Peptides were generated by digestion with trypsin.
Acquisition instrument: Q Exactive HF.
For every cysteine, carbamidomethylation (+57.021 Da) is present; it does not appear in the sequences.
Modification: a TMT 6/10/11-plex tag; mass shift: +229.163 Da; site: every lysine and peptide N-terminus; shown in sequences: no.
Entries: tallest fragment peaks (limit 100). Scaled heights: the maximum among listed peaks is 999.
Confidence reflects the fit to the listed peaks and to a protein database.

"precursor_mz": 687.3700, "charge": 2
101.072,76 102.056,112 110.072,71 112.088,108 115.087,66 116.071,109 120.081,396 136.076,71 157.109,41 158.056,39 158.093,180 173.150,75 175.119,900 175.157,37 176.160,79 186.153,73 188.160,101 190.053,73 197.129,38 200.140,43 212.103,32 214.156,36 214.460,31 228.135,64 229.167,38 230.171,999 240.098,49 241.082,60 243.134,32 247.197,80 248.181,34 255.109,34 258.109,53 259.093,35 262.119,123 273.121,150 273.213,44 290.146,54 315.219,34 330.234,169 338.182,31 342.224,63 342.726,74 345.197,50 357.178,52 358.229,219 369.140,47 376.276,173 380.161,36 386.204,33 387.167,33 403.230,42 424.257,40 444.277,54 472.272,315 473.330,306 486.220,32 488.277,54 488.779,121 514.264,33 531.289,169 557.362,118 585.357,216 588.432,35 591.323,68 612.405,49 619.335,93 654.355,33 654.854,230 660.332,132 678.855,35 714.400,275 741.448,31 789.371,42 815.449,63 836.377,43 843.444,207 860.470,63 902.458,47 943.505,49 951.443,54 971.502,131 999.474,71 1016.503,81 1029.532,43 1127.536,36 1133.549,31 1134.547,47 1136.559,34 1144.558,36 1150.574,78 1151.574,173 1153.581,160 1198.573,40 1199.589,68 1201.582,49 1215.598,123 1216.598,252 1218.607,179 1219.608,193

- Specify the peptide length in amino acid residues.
  It contains 9 residues.

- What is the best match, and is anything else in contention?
  QNLEEQLDR
Confidence in the match: confident
Competing matches: none found

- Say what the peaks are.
  101.072 immonium Q, 102.056 immonium E, 112.088 immonium R-NH3, 157.109 y1-H2O, 158.093 y1-NH3, 175.119 y1, 230.171 tag ion, 273.121 y2-NH3, 290.146 y2, 330.234 a1, 357.178 int. NLE, 358.229 b1, 386.204 y3-NH3, 403.230 y3, 444.277 a2, 472.272 b2, 486.220 int. NLEE, 514.264 y4-NH3, 531.289 y4, 557.362 a3, 585.357 b3, 660.332 y5, 678.855 precursor-NH3^2, 714.400 b4, 789.371 y6, 815.449 a5, 843.444 b5, 902.458 y7, 943.505 a6, 971.502 b6, 999.474 y8-NH3, 1016.503 y8

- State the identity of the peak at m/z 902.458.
  The ion at m/z 902.458 is y7, corresponding to the last 7 residues (LEEQLDR), charge 1+.

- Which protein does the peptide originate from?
  Protein LZIC (Lzic, Q8K3C3), residues 14 to 22.